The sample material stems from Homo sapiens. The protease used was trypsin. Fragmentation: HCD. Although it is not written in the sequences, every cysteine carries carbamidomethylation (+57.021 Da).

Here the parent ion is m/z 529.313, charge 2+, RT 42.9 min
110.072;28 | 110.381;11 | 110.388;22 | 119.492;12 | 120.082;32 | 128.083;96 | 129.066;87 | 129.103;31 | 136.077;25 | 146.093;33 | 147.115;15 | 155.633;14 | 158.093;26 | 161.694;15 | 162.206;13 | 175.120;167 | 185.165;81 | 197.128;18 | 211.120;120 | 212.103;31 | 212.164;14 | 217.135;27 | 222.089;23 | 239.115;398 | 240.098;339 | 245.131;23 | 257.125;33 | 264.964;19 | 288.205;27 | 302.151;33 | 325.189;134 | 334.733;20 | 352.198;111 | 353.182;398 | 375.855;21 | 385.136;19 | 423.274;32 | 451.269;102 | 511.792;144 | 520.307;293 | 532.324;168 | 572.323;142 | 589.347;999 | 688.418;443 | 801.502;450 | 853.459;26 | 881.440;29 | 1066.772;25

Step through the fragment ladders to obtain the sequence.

The 2+ precursor at m/z 529.313 corresponds to a neutral mass of 1056.611 Da.

From a start of water plus a proton (19.018), the y ions read from the C-terminal end:
y1 175.120: +156.102 = R
y2 288.205: +113.085 = L/I
y4 532.324: +244.119 = maybe F + P, or L/I + M; order not shown
y5 589.347: +57.023 = G
y6 688.418: +99.071 = V
y7 801.502: +113.084 = L/I
Delta mass, final y ion to intact peptide (MH+): 256.12 = perhaps Q + Q

Reading, N- to C-terminus: (256.12 Da)LVG(244.119 Da)LR (unresolved stretches are given as masses). I and L are not distinguished.

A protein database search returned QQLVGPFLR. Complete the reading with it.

- QQ: calculated 256.117, observed 256.12
- PF: calculated 244.121, observed 244.119
Peptide mass: 1056.608 Da (calculated).

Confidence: 99%
Ions assigned: 120.08 is F immonium | 158.09 is y1-NH3 | 175.12 is y1 | 217.14 is internal PF-CO | 239.12 is b2-H2O | 240.10 is b2-NH3 | 245.13 is internal PF | 257.13 is b2 | 288.21 is y2 | 302.15 is internal GPF | 352.20 is b3-H2O | 353.18 is b3-NH3 | 451.27 is b4-H2O | 520.31 is parent-H2O++ | 532.32 is y4 | 572.32 is y5-NH3 | 589.35 is y5 | 688.42 is y6 | 801.50 is y7